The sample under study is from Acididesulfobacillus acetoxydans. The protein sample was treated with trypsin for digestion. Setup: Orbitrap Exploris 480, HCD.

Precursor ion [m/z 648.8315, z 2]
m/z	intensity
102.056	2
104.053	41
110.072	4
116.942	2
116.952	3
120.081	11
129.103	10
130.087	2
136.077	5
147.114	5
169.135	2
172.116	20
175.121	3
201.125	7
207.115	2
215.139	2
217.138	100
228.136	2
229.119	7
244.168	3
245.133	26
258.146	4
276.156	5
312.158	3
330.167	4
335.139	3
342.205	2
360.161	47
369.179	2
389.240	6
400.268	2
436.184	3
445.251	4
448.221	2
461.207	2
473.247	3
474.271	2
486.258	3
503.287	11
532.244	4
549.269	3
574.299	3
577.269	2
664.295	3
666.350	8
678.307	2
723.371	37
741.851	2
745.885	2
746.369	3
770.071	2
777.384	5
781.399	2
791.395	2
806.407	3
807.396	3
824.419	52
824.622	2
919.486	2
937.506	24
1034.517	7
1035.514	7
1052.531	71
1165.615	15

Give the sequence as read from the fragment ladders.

Precursor m/z 648.8315 at 2+ works out to 1295.648 Da neutral mass.

y ions read from the C-terminal end; the starting point is water plus a proton (19.018):
y1 147.114: +128.096 = K
y2 276.156: +129.042 = E
y3 389.240: +113.084 = L/I
y4 503.287: +114.047 = N
y5 666.350: +163.063 = Y
y6 723.371: +57.021 = G
y7 824.419: +101.048 = T
y8 937.506: +113.087 = L/I
y9 1052.531: +115.025 = D
y10 1165.615: +113.084 = L/I
Subtracting the last y ion from MH+: 131.04 = M

b series | from N-terminus | start H+ (1.007):
b2 245.133: +244.126 = possibly F + P, or L/I + M (order not shown)
b3 360.161: +115.028 = D
b4 473.247: +113.086 = L/I
b5 574.299: +101.052 = T

Sequence matched: MLDLTGYNLEK (theoretical mass 1295.643 Da). Telling L from I takes more than these masses.

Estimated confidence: 0.99
Interpreted peaks: 102.056 Imm-E; 104.053 Imm-M; 129.103 y1-H2O; 130.087 y1-NH3; 136.077 Imm-Y; 147.114 y1; 201.125 LD-CO internal; 215.139 LT internal; 217.138 a2; 228.136 NL internal; 229.119 LD internal; 245.133 b2; 258.146 y2-H2O; 276.156 y2; 312.158 DLT-H2O internal; 330.167 DLT internal; 335.139 GYN internal; 342.205 LDL internal; 360.161 b3; 389.240 y3; 436.184 TGYN internal; 445.251 a4; 448.221 GYNL internal; 473.247 b4; 486.258 y4-NH3; 503.287 y4; 574.299 b5; 666.350 y5; 723.371 y6; 806.407 y7-H2O; 807.396 y7-NH3; 824.419 y7; 919.486 y8-H2O; 937.506 y8; 1034.517 y9-H2O; 1035.514 y9-NH3; 1052.531 y9; 1165.615 y10